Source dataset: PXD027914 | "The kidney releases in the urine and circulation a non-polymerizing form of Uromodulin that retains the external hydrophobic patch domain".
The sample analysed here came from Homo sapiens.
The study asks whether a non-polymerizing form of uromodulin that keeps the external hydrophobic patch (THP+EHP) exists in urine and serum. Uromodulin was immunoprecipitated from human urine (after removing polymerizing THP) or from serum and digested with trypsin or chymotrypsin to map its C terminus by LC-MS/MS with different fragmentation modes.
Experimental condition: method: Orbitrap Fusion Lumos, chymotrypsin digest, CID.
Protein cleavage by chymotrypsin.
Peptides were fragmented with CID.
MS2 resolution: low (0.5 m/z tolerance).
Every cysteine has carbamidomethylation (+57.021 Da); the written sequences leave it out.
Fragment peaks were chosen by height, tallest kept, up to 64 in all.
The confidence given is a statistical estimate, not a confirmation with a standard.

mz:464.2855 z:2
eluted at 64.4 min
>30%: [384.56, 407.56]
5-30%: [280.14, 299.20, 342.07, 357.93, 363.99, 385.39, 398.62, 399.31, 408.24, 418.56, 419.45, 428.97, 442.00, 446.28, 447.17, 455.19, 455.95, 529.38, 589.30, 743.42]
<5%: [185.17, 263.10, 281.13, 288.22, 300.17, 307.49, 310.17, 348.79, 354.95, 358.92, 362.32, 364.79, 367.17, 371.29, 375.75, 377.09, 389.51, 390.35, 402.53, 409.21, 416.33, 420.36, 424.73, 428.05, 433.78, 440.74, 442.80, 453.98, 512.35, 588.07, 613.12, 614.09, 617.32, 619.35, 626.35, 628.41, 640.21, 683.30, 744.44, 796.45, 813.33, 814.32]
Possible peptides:
1. ALDVIQRL 0.95
Formula: C41H74N12O12; Cleavages seen: 6 of 7; Neutral mass: 926.556 Da
Ions assigned: 185.17 b2+, 288.22 y2+, 416.33 y3+, 455.19 parent-H2O++, 529.38 y4+, 628.41 y5+, 743.42 y6+, 744.44 y6+ 13C, 796.45 b7+